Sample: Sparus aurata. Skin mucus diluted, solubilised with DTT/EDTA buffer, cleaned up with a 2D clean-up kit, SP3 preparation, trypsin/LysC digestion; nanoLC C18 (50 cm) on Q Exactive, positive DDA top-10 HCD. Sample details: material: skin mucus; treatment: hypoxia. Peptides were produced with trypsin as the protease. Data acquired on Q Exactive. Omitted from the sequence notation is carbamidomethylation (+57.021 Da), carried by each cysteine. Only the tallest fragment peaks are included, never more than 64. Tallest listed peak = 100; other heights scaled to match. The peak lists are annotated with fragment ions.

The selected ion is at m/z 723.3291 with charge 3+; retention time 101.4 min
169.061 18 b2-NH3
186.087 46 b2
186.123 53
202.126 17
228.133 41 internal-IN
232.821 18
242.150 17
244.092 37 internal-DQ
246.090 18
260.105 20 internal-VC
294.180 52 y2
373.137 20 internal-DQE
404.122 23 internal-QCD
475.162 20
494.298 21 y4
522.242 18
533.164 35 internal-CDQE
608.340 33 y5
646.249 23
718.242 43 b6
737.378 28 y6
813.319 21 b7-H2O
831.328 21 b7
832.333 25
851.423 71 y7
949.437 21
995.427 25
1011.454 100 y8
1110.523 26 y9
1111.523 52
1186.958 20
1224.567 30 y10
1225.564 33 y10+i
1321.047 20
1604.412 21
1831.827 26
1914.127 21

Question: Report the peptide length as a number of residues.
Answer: Residue count: 18.

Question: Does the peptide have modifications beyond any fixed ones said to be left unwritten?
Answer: No.

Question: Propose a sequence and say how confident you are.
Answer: GQCDQELINVCNENSLFK, very strong, 99%

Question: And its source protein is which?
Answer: Clathrin heavy chain (cltca, A0A671V0B5), residues 929 to 946.